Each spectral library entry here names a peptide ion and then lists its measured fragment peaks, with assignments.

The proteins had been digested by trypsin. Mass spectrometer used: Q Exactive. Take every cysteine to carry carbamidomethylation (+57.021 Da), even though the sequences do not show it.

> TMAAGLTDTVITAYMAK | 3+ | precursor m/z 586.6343
110.072,13 120.081,36 129.102,27(y1-18)
130.086,14(y1-17) 131.071,42 136.076,63(imm Y)
147.101,13 147.113,26(y1) 157.097,100
159.092,15 169.134,15 205.101,45(a2)
217.082,19(internal TD) 218.150,47(y2) 233.096,51(b2)
300.120,13 304.133,14(b3) 336.155,33(internal TAY)
349.191,14(y3) 424.275,14 442.541,25
467.684,16 478.311,15 512.250,18(y4)
597.318,17 684.338,72(y6) 797.417,29(y7)
1211.807,21 1514.007,19
ID confidence: 0.99

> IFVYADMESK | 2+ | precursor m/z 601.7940
103.055,2 110.072,5 120.081,100(imm F)
129.103,14(y1-18) 130.087,5(y1-17) 136.076,29(imm Y)
147.113,9(y1) 171.077,2 173.129,2
175.119,3 199.072,1 199.182,4
201.124,1 203.104,3 204.135,3
207.113,13(internal YA-28) 215.140,1 216.135,8(y2-18)
219.080,7(internal DM-28) 219.150,16(internal FV-28) 221.129,3
227.176,2 233.165,89(a2) 234.145,30(y2)
235.110,5(internal YA) 235.145,12(internal VY-28) 247.076,6(internal DM)
247.145,5(internal FV) 261.091,9(internal ME) 261.160,50(b2)
263.140,10(internal VY) 300.154,1 315.169,2
318.112,3(internal ADM) 327.165,1 345.178,17(y3-18)
348.124,2(internal MES) 350.135,29(internal YAD) 356.140,2
360.230,1(b3) 363.188,10(y3) 376.118,7(internal DME)
405.180,3 410.207,3(internal FVY) 434.152,3
447.156,4(internal ADME) 449.204,4(internal VYAD) 453.181,1
455.208,1 463.153,2(internal DMES) 494.229,19(y4)
504.247,1 534.208,2 580.243,1
591.241,2(y5-18) 609.256,9(y5) 610.225,4
667.344,1 680.294,22(y6) 843.360,27(y7)
845.355,2 942.425,17(y8) 974.566,2
1089.490,2(y9)
ID confidence: 0.99

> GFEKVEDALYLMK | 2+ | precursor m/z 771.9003
102.056,7(imm E) 104.054,9(imm M) 119.050,4
120.082,26(imm F) 129.103,88(y1-18) 130.087,16(y1-17)
136.076,100(imm Y) 147.113,26(y1) 153.103,4
177.103,44(a2) 201.107,5 205.098,20(b2)
217.138,3 218.151,4 222.124,4
229.101,4 240.135,35(internal EK-18) 243.111,2
249.160,24 258.146,6(internal EK) 260.144,4(y2-18)
277.155,13 278.154,30(y2) 300.156,8(internal DAL)
316.114,8(internal EDA) 334.142,4(b3) 344.146,3(internal VED)
348.193,5(internal ALY) 357.214,4(internal EKV) 391.238,14(y3)
411.187,3 415.184,5(internal VEDA) 429.200,8(internal EDAL)
461.273,4 463.220,6(internal DALY) 528.271,4
543.291,8(b5-18) 554.301,15(y4) 561.306,12(b5)
574.253,4 576.305,4 592.260,9
656.361,4 667.387,3(y5) 677.347,4
690.351,3(b6) 691.336,5 705.347,3
738.426,7(y6) 805.383,4(b7) 819.433,4
824.414,4 835.371,3 853.449,4(y7)
876.410,10(b8) 932.510,2 971.483,3(b9-18)
982.491,14(y8) 989.497,14(b9) 1052.516,7
1081.562,16(y9) 1152.559,6(b10) 1209.658,7(y10)
1215.573,3
ID confidence: 0.99